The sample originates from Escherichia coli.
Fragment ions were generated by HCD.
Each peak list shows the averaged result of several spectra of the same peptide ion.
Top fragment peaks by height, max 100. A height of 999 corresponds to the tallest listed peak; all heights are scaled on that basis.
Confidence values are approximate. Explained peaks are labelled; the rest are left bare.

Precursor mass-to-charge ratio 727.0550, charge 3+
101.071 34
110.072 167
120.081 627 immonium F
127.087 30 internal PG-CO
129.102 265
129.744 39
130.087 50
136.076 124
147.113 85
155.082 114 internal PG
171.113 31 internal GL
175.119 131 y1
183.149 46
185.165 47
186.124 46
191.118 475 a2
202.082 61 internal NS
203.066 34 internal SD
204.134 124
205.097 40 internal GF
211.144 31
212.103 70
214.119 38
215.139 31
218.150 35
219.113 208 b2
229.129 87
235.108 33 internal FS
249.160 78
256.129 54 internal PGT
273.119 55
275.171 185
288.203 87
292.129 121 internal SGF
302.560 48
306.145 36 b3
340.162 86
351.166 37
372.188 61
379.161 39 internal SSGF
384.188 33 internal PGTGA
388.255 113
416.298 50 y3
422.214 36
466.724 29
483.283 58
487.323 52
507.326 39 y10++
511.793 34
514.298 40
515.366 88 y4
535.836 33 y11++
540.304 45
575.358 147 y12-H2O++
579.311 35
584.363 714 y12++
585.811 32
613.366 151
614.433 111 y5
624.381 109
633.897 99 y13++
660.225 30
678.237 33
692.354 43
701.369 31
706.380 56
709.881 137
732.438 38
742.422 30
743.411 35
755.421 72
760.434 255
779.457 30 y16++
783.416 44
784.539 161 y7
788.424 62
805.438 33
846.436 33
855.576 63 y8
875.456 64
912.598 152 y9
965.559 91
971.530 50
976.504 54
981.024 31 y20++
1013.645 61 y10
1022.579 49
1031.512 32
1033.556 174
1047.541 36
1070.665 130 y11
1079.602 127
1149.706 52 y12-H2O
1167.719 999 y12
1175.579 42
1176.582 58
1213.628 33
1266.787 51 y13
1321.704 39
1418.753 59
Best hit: AFSDNSSGFVPGTGAGLVVLKR
ID confidence: confident
Could also be: none in contention
Modifications: none
Chemical formula: C97H155N27O30
Theoretical neutral mass: 2178.1433 Da